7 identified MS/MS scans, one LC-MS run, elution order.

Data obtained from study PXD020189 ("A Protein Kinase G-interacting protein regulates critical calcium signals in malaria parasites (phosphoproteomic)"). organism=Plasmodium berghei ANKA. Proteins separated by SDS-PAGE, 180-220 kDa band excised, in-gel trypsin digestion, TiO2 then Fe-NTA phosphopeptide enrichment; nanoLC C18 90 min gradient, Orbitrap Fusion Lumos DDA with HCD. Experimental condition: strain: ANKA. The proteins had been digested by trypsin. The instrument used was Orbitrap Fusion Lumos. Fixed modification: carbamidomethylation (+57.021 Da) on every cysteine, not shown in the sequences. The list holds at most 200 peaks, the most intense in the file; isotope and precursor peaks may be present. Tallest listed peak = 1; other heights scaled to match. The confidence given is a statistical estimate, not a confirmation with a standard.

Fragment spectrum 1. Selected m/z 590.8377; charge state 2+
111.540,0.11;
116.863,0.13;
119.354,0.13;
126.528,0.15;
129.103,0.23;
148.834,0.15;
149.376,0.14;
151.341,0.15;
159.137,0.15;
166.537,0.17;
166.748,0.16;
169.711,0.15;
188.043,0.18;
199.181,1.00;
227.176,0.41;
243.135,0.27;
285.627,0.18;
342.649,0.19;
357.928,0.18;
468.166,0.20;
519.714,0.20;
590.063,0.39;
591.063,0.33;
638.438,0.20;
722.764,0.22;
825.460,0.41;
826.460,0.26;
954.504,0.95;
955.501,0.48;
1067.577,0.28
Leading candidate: IIESNNLHIK
P(correct): 90%
Modified residues: none; Bonds covered: 3 of 9; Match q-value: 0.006; Species: Plasmodium berghei
Ion assignments: y1-H2O 129.103; a2 199.181; b2 227.176; int. IE 243.135; y7 825.460; y7 13C 826.460; y8 954.504; y8 13C 955.501; y9 1067.577

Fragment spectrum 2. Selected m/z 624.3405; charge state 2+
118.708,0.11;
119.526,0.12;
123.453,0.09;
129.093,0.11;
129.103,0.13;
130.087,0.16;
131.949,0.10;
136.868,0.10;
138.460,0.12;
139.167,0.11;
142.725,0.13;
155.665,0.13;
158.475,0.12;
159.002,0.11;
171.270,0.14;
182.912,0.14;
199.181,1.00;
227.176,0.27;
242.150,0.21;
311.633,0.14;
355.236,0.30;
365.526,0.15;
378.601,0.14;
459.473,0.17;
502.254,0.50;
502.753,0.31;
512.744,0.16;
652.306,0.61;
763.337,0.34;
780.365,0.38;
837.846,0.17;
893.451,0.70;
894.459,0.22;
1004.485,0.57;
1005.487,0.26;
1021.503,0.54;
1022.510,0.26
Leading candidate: IIQLQNNNYK
P(correct): 90%
Modified residues: none; Bonds covered: 4 of 9; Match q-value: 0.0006; Species: Plasmodium berghei
Ion assignments: y1-H2O 129.103; y1-NH3 130.087; a2 199.181; b2 227.176; int. IQ 242.150; b3 355.236; y5 652.306; y6-NH3 763.337; y6 780.365; y7 893.451; y7 13C 894.459; y8-NH3 1004.485; y8-NH3 13C 1005.487; y8 1021.503; y8 13C 1022.510

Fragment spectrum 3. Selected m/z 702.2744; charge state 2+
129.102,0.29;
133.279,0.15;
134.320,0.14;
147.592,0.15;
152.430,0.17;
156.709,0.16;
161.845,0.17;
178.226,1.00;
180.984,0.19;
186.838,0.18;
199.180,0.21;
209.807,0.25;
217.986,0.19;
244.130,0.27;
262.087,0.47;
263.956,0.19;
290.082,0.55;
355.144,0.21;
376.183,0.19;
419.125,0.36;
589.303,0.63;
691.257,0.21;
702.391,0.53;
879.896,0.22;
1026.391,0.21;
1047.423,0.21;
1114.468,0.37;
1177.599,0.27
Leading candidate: CEEFFDEADKN
P(correct): 90%
Modified residues: only the fixed ones; Bonds covered: 3 of 10; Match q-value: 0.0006; Species: Plasmodium berghei
Ion assignments: y2-NH3 244.130; a2 262.087; b2 290.082; y3 376.183; b3 419.125; y9 1114.468

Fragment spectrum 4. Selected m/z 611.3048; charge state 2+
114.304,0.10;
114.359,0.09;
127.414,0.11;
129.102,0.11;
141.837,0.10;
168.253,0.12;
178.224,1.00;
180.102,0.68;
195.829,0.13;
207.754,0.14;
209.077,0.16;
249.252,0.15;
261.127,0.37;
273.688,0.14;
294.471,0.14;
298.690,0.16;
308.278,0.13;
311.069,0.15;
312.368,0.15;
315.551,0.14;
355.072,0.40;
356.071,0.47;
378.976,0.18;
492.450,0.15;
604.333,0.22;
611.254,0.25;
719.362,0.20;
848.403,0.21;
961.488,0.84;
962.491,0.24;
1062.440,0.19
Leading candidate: LM[Oxidation]LEDIENTK
P(correct): 90%
Modified residues: oxidation on M2; Bonds covered: 4 of 9; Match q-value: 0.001; Species: Plasmodium berghei
Ion assignments: y1-H2O 129.102; b2 261.127; y5 604.333; y6 719.362; y7 848.403; y8 961.488; y8 13C 962.491

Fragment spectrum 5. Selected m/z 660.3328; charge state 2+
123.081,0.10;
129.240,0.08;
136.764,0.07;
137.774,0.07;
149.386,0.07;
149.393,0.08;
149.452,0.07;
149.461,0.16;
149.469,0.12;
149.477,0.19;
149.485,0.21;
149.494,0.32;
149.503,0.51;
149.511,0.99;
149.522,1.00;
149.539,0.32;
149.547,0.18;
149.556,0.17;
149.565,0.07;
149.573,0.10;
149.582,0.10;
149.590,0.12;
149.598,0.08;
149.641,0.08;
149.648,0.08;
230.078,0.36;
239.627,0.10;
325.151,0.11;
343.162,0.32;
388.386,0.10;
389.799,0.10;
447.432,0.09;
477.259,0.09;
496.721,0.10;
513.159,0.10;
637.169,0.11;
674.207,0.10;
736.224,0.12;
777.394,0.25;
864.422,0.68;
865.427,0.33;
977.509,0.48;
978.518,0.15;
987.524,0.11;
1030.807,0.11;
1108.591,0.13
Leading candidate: NDLISPNEYVR
P(correct): 90%
Modified residues: none; Bonds covered: 4 of 10; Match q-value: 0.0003; Species: Plasmodium berghei
Ion assignments: b2 230.078; b3-H2O 325.151; b3 343.162; y6 777.394; y7 864.422; y7 13C 865.427; y8 977.509; y8 13C 978.518

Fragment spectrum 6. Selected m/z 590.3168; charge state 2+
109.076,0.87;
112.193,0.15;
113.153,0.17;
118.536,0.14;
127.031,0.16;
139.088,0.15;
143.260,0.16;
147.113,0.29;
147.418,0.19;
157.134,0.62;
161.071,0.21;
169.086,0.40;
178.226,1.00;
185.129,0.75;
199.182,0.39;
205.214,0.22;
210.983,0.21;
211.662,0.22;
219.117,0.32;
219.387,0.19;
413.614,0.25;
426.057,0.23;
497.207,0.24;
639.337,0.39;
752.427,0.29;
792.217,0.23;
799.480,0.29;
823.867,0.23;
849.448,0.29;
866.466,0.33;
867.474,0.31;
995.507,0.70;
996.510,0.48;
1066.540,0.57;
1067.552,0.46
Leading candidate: IAENISEYLK
P(correct): 99%
Modified residues: none; Bonds covered: 6 of 9; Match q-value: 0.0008; Species: Plasmodium berghei
Ion assignments: y1 147.113; a2 157.134; b2 185.129; y5 639.337; y6 752.427; y7 866.466; y7 13C 867.474; y8 995.507; y8 13C 996.510; y9 1066.540; y9 13C 1067.552

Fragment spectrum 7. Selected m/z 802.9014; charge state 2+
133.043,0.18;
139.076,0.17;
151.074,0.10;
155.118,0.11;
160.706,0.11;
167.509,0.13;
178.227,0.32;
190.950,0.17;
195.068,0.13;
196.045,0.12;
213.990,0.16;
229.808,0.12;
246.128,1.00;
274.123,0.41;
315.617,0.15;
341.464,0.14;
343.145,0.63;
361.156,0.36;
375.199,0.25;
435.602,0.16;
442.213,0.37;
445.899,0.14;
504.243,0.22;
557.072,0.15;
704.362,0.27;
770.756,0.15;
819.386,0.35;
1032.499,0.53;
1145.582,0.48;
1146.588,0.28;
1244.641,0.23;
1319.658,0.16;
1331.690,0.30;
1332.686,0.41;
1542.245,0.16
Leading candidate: CLSVINVDSLENNK
P(correct): 99%
Modified residues: only the fixed ones; Bonds covered: 8 of 13; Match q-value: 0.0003; Species: Plasmodium berghei
Ion assignments: a1 133.043; a2 246.128; b2 274.123; b3-H2O 343.145; b3 361.156; y3 375.199; b4-H2O 442.213; y4 504.243; y6 704.362; y7 819.386; y9 1032.499; y10 1145.582; y10 13C 1146.588; y11 1244.641; y12 1331.690; y12 13C 1332.686